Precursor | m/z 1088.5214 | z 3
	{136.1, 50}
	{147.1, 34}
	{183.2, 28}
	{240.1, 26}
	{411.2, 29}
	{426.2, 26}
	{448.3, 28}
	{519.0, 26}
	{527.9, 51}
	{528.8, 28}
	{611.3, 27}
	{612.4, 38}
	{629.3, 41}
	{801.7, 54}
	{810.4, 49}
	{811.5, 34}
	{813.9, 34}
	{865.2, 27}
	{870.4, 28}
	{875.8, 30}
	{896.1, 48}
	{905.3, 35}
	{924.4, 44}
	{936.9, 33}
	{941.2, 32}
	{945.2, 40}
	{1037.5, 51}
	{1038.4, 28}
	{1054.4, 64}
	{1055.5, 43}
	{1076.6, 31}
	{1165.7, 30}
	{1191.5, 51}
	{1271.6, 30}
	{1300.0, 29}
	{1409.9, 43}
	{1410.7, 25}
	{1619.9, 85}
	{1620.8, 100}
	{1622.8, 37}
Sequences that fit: {"QQEQDPTNLYISNLPLSMDEQELEGMLK": "90%"}
Modified residues: none
Precursor error: +1.5 ppm
Bond coverage: 9 of 27
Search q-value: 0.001
Source protein: RNA-binding motif, single-stranded-interacting protein 2 (RBMS2, Q15434)
Position in protein: 129-156
Observed mass: 3262.542 Da
Order not shown by the fragments: Q1-D5, P6-N8, Y10-L14, P15-L16, S17-M18, E20-E24, G25-L27
Explained peaks:
	{136.1, 50} (immonium Y)
	{147.1, 34} (y1)
	{183.2, 28} (none)
	{240.1, 26} (b2-NH3)
	{411.2, 29} (none)
	{426.2, 26} (none)
	{448.3, 28} (y4)
	{519.0, 26} (none)
	{527.9, 51} (b9²⁺)
	{528.8, 28} (none)
	{611.3, 27} (b5-H2O)
	{612.4, 38} (none)
	{629.3, 41} (b5)
	{801.7, 54} (none)
	{810.4, 49} (y14²⁺)
	{811.5, 34} (none)
	{813.9, 34} (b14-H2O²⁺)
	{865.2, 27} (none)
	{870.4, 28} (none)
	{875.8, 30} (none)
	{896.1, 48} (none)
	{905.3, 35} (none)
	{924.4, 44} (y16²⁺ or b8-NH3)
	{936.9, 33} (none)
	{941.2, 32} (b8)
	{945.2, 40} (none)
	{1037.5, 51} (none)
	{1038.4, 28} (none)
	{1054.4, 64} (b9)
	{1055.5, 43} (b9 iso1)
	{1076.6, 31} (y9)
	{1165.7, 30} (none)
	{1191.5, 51} (y10)
	{1271.6, 30} (none)
	{1300.0, 29} (none)
	{1409.9, 43} (y12)
	{1410.7, 25} (none)
	{1619.9, 85} (y14)
	{1620.8, 100} (y14 iso1)
	{1622.8, 37} (none)

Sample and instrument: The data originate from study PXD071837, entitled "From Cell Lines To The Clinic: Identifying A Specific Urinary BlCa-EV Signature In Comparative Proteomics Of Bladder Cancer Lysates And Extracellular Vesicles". The specimen is from Homo sapiens. The protein sample was treated with trypsin for digestion. Fragmentation was carried out by HCD, with Orbitrap Eclipse as the instrument. Low-resolution MS/MS; allow 0.5 m/z on fragment masses.